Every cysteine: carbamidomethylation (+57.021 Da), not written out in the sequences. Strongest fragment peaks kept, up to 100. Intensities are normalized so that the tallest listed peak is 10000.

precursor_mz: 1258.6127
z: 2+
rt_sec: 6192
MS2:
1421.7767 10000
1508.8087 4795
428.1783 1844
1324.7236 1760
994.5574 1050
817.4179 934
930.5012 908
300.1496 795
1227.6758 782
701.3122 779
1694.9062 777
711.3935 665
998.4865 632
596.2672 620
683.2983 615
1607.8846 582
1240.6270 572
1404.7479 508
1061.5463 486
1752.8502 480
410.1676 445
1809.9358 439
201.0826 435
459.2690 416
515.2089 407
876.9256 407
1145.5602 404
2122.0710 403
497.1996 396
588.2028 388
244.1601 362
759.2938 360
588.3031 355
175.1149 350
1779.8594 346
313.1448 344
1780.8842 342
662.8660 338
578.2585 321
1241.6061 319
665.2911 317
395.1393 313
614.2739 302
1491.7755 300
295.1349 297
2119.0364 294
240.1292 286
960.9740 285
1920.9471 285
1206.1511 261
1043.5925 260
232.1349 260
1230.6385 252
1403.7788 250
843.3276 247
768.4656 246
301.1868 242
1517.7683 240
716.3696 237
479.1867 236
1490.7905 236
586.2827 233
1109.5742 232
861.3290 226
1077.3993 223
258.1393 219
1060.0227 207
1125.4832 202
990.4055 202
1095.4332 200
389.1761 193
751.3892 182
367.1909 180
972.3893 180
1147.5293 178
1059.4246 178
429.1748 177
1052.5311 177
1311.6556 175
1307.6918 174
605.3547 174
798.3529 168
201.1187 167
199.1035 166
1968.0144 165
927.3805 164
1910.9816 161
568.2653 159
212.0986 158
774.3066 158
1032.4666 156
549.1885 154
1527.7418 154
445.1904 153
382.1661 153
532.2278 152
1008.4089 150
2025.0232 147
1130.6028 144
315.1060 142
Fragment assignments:
459.27 y4
588.30 y5 +E
716.37 y6 +Q
817.42 y7 +T
930.50 y8 +I
1043.59 y9 +I
1227.68 y11 +PS
1324.72 y12 +P
662.87 y12^2
1421.78 y13 +P
711.39 y13^2
1508.81 y14 +S
1607.88 y15 +V
1694.91 y16 +S
1809.94 y17 +D
1910.98 y18 +T
1968.01 y19 +G
2025.02 y20 +G
2122.07 y21 +P
1061.55 y21^2
395.14 b3 +SFC
1008.41 b10
1095.43 b11 +S
1307.69 y12-NH3
1403.78 y13-H2O
1404.75 y13-NH3
1490.79 y14-H2O
1491.78 y14-NH3
1052.53 y21-H2O^2
990.41 b10-H2O
428.18 int PGGTD
515.21 int PGGTDS
Interpretation: SFCPGGTDSVSPPPSIITQENLGR, 99%
Modifications: only the fixed ones
Chemical formula: C107H170N30O38S
Theoretical neutral mass: 2515.2013 Da
Error: +3.8 ppm
Matched intensity: 59%
Bonds covered: 17 of 23
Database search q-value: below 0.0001
From protein: (E3-independent) E2 ubiquitin-conjugating enzyme UBE2O (Ube2o, Q6ZPJ3)
Protein positions: 307-330

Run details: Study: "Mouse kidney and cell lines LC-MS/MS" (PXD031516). Taxonomy: Mus musculus. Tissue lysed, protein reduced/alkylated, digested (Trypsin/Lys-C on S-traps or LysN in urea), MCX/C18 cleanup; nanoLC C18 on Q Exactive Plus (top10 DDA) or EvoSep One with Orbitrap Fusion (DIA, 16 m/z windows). The sample: genotype: wild type. Proteins were cut into peptides with trypsin. Dissociation method: HCD.